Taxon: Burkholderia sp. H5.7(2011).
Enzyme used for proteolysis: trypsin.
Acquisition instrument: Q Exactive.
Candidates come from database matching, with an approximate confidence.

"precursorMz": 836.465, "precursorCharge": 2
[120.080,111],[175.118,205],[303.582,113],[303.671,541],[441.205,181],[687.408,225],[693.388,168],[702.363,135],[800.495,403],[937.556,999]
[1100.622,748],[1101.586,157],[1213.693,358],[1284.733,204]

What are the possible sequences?
1. SAQTALYHLTQGLLR (confidence 99%)

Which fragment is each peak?
937.556 y8, 1100.622 y9, 800.495 y7, 1213.693 y10, 687.408 y6, 175.118 y1, 1284.733 y11, 441.205 b5-18, 693.388 y12(2+)

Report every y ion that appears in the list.
y1, y6, y7, y8, y9, y10, y11 and y12.